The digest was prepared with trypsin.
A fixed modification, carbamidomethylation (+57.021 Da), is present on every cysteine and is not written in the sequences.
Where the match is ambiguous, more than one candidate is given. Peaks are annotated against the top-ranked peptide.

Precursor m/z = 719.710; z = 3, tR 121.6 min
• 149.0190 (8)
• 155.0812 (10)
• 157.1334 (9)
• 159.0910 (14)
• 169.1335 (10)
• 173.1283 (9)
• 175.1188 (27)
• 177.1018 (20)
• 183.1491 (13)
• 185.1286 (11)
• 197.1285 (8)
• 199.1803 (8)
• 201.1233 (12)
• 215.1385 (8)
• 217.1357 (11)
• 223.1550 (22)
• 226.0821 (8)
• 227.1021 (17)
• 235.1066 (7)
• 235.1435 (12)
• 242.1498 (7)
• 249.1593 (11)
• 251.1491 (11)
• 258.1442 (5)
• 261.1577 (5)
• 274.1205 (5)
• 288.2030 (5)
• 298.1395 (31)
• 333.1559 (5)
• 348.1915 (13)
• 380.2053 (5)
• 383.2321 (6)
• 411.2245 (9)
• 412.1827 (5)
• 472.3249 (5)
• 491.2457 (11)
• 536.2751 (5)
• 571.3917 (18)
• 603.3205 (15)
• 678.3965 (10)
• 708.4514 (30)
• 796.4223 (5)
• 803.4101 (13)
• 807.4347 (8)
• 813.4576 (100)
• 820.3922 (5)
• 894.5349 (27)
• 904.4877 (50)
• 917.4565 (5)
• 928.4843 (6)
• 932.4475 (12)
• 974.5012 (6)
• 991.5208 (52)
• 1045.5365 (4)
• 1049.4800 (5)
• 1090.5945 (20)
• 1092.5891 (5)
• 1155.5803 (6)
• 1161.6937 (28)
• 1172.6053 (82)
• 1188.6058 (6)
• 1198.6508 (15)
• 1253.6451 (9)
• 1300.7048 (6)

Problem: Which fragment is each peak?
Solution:
- 175.1188: y1
- 288.2030: y2
- 603.3205: y5
- 813.4576: y7
- 928.4843: y8
- 1172.6053: y10
- 1300.7048: y11
- 807.4347: y14^2+
- 333.1559: b3
- 1155.5803: y10-NH3
- 177.1018: a2
- 298.1395: internal PEA
- 411.2245: internal PEAL
- 412.1827: internal NPEA

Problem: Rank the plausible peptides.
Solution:
#1 GFQNPEALKPFDPINNSIR, probability 0.99
Looks chimeric with: LAYVSPEYLINR/2 at m/z 719.39, with b2 185.1286, b3 348.1915, y5 678.3965, y7 904.4877, y8 991.5208, y9 1090.5945, y10 1253.6451